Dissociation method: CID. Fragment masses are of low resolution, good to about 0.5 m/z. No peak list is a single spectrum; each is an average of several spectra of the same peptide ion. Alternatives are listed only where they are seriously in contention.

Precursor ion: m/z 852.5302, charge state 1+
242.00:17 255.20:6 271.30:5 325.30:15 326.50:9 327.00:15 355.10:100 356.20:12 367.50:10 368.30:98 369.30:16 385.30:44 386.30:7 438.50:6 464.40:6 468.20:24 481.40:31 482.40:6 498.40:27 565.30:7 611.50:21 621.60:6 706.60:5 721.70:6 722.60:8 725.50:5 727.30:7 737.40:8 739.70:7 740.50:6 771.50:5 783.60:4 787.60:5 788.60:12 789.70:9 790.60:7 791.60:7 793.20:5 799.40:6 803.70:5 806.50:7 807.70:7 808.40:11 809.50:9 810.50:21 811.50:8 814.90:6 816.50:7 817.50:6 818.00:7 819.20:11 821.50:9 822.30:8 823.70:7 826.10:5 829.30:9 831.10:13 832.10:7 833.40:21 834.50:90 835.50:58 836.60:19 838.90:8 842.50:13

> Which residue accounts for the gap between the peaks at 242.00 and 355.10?
The spacing of 113.10 matches leucine or isoleucine (L/I), whose residue mass is 113.08.

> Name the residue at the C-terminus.
K, lysine.

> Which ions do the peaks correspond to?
[(242.00, "b2"), (355.10, "b3"), (356.20, "b3 isotope"), (368.30, "y3-NH3"), (369.30, "y3-NH3 isotope"), (385.30, "y3"), (386.30, "y3 isotope"), (468.20, "b4"), (481.40, "y4-NH3"), (482.40, "y4-NH3 isotope"), (498.40, "y4"), (611.50, "y5"), (834.50, "p-H2O")]

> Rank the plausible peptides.
* QLLLTHK (probable)